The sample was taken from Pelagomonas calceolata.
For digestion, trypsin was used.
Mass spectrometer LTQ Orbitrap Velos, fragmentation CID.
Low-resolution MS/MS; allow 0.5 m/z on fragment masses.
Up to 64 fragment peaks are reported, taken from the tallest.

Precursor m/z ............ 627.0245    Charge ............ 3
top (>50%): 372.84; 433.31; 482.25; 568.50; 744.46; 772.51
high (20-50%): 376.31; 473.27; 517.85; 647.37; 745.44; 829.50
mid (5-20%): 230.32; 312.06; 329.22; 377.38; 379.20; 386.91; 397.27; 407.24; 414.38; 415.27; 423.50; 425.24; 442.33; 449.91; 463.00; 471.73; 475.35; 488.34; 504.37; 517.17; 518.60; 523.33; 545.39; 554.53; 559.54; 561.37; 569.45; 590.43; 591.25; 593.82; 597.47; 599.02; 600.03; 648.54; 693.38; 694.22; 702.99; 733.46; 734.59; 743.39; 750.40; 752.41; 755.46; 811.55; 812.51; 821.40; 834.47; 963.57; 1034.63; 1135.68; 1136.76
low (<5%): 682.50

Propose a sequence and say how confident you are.
[TMT6plex]-VVTGFTEATPGDVK[TMT6plex]
How sure: almost certain, 99%

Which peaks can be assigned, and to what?
b1 329.22 | y5++ 372.84 | y1 376.31 | y1 isotope 377.38 | y6++ 423.50 | y7-H2O++ 449.91 | b7-H2O++ 473.27 | y2 475.35 | b7++ 482.25 | b8++ 517.85 | y8++ 523.33 | b9-H2O++ 559.54 | b9++ 568.50 | y3 590.43 | y3 isotope 591.25 | y4 647.37 | y4 isotope 648.54 | b12++ 702.99 | b5 733.46 | b5 isotope 734.59 | b13-H2O++ 743.39 | y5 744.46 | y5 isotope 745.44 | b13++ 752.41 | b6 834.47 | b7 963.57 | b8 1034.63 | b9 1135.68 | b9 isotope 1136.76

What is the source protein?
Plastid lipid-associated protein/fibrillin conserved domain-containing protein (PECAL_5P28410, A0A8J2SYW1), residues 169 to 182.